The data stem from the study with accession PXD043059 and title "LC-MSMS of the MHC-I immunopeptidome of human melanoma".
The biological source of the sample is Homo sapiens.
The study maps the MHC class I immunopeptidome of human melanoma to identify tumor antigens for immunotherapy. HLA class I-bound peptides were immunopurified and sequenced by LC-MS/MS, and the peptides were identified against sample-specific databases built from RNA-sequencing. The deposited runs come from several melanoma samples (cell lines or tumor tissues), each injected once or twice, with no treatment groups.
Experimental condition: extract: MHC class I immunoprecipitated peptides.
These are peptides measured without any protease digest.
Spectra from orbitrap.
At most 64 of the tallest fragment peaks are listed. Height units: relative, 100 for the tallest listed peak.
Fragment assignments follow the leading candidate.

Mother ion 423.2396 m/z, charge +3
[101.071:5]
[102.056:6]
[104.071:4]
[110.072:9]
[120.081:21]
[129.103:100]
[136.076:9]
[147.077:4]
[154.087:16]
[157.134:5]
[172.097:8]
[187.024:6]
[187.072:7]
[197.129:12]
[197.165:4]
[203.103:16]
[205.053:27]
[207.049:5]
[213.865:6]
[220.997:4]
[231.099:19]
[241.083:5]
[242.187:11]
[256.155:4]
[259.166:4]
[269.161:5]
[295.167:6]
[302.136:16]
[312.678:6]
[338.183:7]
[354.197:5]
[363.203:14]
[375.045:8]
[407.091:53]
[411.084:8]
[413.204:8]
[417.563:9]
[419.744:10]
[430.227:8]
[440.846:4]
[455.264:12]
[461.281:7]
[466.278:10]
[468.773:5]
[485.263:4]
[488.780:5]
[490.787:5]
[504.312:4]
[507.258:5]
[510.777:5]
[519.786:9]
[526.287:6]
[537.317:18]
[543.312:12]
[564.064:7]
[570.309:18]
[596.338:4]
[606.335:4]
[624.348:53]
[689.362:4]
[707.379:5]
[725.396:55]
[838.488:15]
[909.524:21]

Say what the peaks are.
338.183 = y2 +RY, 466.278 = y3 +K, 537.317 = y4 +A, 269.161 = y4 2+, 624.348 = y5 +S, 312.678 = y5 2+, 725.396 = y6 +T, 363.203 = y6 2+, 838.488 = y7 +L, 419.744 = y7 2+, 909.524 = y8 +A, 455.264 = y8 2+, 519.786 = y9 2+ +E, 570.309 = y10 2+ +T, 430.227 = b4, 543.312 = b5 +L, 606.335 = y5-H2O, 707.379 = y6-H2O, 354.197 = y6-H2O 2+, 510.777 = y9-H2O 2+, 413.204 = b4-NH3, 526.287 = b5-NH3, 417.563 = precursor-NH3 3+, 203.103 = int(TE-CO), 231.099 = int(TE), 302.136 = int(TEA), 102.056 = imm(E), 136.076 = imm(Y)

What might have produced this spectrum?
KTEALTSAKRY
Estimated probability: 99%

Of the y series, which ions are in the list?
y2, y3, y4, y5, y6, y7, y8, y9 and y10.

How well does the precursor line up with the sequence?
We calculate m/z 423.2383, so the error is +3.0 ppm.